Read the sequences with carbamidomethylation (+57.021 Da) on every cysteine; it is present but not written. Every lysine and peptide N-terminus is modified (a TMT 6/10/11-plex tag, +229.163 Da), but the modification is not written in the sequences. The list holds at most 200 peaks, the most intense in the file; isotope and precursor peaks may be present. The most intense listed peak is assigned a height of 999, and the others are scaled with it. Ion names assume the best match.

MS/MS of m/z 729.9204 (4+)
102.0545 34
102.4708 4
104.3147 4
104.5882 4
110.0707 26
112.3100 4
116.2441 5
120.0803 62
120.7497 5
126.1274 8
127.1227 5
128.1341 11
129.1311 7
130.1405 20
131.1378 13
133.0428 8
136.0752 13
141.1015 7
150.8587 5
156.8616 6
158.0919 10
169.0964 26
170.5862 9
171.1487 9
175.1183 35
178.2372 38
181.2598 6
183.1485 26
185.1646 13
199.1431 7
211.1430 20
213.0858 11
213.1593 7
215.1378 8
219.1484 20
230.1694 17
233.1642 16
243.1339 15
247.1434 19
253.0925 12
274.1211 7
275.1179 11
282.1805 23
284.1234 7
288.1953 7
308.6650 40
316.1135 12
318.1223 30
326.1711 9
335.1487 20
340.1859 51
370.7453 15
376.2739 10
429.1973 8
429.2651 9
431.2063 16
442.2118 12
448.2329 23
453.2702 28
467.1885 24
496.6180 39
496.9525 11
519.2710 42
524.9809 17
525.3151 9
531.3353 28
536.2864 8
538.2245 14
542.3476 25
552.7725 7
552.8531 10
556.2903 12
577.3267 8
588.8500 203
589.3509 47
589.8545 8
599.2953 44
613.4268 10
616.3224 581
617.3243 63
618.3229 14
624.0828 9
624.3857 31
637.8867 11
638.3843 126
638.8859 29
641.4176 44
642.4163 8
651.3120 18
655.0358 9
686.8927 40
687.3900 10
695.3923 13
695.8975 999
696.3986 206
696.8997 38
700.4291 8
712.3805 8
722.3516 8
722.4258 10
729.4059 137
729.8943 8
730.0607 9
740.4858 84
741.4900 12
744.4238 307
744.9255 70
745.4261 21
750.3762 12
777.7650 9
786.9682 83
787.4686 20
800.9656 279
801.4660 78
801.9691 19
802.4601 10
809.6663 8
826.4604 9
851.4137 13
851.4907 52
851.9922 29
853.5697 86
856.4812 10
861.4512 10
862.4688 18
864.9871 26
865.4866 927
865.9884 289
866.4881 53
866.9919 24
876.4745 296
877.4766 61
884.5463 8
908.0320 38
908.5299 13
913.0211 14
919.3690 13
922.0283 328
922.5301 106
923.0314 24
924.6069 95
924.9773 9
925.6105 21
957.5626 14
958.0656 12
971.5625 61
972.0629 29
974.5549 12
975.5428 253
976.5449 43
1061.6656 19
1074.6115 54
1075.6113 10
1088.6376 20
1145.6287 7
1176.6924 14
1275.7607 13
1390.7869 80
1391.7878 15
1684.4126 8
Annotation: y1 175.1183, y2 335.1487, y3 448.2329, y4 519.2710, y5 616.3224, y5++ 308.6650, y7 876.4745, y8 975.5428, y9 1074.6115, b2 429.2651, b3 542.3476, b4 641.4176, b5 740.4858, b6 853.5697, b7 924.6069, b8 1061.6656, b8++ 531.3353, b9 1176.6924, b9++ 588.8500, b10 1275.7607, b10++ 638.3843, b11 1390.7869, b11++ 695.8975, b12++ 744.4238, b13++ 800.9656, b14++ 865.4866, b15++ 922.0283, b16++ 971.5625, y1-NH3 158.0919, y2-NH3 318.1223, y3-NH3 431.2063, y5-NH3 599.2953, y6-NH3 712.3805, y15-NH3++ 862.4688, b4-NH3 624.3857, b11-H2O++ 686.8927, b14-H2O++ 856.4812, b15-H2O++ 913.0211, a4 613.4268, int PA-CO 141.1015, int PA 169.0964, int VV-CO 171.1487, int PI-CO 183.1485, int LV-CO 185.1646, int VV 199.1431, int PI 211.1430, int DP 213.0858, int LV 213.1593, int IE-CO 215.1378, int VF-CO 219.1484, int IE 243.1339, int VF 247.1434, int HD 253.0925, int LC 274.1211, int LPA 282.1805, int DPI 326.1711, int PIE 340.1859, int PALC 442.2118, int PIEL 453.2702, int HDVD 467.1885, Imm-E 102.0545, Imm-H 110.0707, Imm-F 120.0803, Imm-C(cam) 133.0428, tag ion 230.1694, tag reporter 126.1274, tag reporter 127.1227, tag reporter 128.1341, tag reporter 129.1311, tag reporter 130.1405, tag reporter 131.1378, b9++ isotope 589.3509, b9++ 2nd isotope 589.8545, y5 isotope 617.3243, y5 2nd isotope 618.3229, b10++ isotope 638.8859, b4 isotope 642.4163, b11-H2O++ isotope 687.3900, b11++ isotope 696.3986, b11++ 2nd isotope 696.8997, b5 isotope 741.4900, b12++ isotope 744.9255, b12++ 2nd isotope 745.4261, b13++ isotope 801.4660, b13++ 2nd isotope 801.9691, b14++ isotope 865.9884, b14++ 2nd isotope 866.4881, b14++ 3rd isotope 866.9919, y7 isotope 877.4766, b15++ isotope 922.5301, b15++ 2nd isotope 923.0314, b7 isotope 925.6105, b16++ isotope 972.0629, y8 isotope 976.5449, y9 isotope 1075.6113, b11 isotope 1391.7878
Rank 1: AQLVVIAHDVDPIELVVFLPALCR
Probability: 99%
Modifications: only the fixed ones
Calculated monoisotopic mass: 2915.6510 Da
Error: +0.5 ppm
Protein match: 60S ribosomal protein L7a (RPL7A, A0ABI7VU21)
Observed mass: 2915.652 Da

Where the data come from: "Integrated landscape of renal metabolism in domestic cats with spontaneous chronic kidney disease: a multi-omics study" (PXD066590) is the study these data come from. The biological material was derived from Felis catus. Sample details: material: kidney medulla. The peptides come from proteins digested with trypsin. Run on Orbitrap Fusion Lumos.